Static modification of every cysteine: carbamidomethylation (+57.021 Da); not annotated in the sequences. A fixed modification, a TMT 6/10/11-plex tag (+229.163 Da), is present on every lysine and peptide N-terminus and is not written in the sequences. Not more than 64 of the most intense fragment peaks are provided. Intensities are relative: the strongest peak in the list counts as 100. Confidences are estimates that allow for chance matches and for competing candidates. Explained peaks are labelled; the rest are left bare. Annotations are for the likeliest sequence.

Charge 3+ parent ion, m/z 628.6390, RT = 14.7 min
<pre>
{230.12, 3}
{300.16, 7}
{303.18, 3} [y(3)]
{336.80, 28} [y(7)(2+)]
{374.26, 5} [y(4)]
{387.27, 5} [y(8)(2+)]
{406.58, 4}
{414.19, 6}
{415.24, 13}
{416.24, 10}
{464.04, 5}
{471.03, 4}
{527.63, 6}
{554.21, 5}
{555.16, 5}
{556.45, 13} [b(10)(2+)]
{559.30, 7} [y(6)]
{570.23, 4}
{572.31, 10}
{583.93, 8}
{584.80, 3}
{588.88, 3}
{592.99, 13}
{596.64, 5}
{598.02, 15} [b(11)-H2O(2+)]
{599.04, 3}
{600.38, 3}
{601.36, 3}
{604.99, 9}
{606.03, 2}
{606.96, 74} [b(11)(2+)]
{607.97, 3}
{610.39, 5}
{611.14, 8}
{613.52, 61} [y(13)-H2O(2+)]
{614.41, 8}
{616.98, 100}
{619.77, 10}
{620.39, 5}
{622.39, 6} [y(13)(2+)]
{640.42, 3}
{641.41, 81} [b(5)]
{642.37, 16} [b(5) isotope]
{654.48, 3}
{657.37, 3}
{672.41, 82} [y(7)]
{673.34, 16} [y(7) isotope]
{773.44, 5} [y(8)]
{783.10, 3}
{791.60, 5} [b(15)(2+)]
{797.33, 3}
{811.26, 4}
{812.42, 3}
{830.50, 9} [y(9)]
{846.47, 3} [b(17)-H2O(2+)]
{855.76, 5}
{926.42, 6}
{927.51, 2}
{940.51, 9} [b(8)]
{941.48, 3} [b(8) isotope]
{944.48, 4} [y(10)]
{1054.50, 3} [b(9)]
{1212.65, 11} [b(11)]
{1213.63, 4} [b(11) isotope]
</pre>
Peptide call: GEPGAP[+15.9949]GENGTP[+15.9949]GQAGAR, 0.65

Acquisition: The sample analysed here came from Mus musculus. Whole eyes minus lens; reduction, alkylation, ethanol-chloroform precipitation, trypsin digestion, TMT11 labelling, pooled, high-pH reversed-phase fractionation into 12 fractions, SPS-MS3 on Orbitrap Fusion Lumos. The digestion used trypsin. Fragmentation by CID; spectra measured on Orbitrap Fusion Lumos. Expect fragment mass errors of up to 0.5 m/z.